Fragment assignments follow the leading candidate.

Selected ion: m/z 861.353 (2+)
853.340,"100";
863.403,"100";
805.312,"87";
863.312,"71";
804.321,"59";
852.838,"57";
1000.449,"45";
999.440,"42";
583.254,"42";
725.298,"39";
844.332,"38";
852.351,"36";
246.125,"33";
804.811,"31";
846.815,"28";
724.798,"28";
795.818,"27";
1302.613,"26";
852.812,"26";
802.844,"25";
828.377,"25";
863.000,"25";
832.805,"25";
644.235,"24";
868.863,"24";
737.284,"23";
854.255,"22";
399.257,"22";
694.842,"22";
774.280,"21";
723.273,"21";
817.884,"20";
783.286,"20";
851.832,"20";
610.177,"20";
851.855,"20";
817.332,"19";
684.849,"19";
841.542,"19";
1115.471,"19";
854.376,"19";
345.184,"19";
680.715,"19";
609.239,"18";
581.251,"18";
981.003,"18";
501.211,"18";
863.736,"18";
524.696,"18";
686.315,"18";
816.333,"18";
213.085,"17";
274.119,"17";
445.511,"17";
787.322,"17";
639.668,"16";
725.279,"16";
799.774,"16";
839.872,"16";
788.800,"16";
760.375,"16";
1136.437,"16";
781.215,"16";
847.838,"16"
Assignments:
ion	m/z
y7	828.38
y9	999.44
y13²⁺	724.80
y14²⁺	804.81
b2	274.12
b6	723.27
y14-H2O²⁺	795.82
a2	246.13
precursor-H2O²⁺	852.35
precursor-NH3²⁺	852.84
y13²⁺ M+1	725.30
precursor-NH3²⁺ M+1	853.34
y9 M+1	1000.45
Candidate: LC(+57.02)GNYDGNSDNDHLK
Estimated probability: 0.50
Observed mass: 1720.691 Da

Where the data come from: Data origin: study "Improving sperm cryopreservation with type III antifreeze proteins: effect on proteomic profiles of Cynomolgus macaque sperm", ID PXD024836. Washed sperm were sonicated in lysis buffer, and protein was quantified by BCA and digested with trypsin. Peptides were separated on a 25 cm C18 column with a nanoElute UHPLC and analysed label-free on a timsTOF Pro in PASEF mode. Recorded for this sample: organism: Macaca fascicularis; material: sperm. Digestion: trypsin. Acquisition was done on timsTOF Pro.